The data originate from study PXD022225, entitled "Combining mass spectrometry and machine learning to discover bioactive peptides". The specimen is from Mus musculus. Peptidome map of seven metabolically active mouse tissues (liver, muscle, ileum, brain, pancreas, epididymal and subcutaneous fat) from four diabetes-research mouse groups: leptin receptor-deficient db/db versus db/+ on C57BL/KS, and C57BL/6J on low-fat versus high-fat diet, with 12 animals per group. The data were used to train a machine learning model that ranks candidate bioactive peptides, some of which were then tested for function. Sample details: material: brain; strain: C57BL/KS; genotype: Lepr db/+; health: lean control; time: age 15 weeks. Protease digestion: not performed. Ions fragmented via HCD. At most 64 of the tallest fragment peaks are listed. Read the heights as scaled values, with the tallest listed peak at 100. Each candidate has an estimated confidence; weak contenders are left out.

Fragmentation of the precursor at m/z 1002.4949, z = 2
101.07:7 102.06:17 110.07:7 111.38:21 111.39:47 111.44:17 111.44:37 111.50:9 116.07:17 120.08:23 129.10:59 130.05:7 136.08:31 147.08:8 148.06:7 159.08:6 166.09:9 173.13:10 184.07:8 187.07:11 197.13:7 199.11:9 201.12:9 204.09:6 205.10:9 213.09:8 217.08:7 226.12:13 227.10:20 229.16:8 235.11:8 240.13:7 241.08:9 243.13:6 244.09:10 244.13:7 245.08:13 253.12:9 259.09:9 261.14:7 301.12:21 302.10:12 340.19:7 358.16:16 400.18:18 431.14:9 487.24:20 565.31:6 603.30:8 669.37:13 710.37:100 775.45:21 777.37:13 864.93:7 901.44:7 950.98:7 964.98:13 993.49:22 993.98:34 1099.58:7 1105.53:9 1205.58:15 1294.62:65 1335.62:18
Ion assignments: 710.37 y6, 1335.62 y13, 130.05 b1, 187.07 b2, 244.09 b3, 301.12 b4, 400.18 b5, 669.37 b7, 1294.62 b14, 777.37 b16²⁺, 964.98 b19²⁺, 102.06 a1, 159.08 a2, 993.49 parent-H2O²⁺, 993.98 parent-NH3²⁺, 226.12 int. GPA, 136.08 immonium Y
Suggested sequence: (+42.01)-SGGGVIRGPAGNNDCRIYVG (prob. 90%)
Formula: C83H134N28O28S; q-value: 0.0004; From protein: Serine/arginine-rich splicing factor 1 (Srsf1, Q6PDM2); Protein's organism: Mus musculus; Precursor neutral mass: 2002.975 Da; Order taken from the database: I6-R7, G8-D14, C15-R16, I17-V19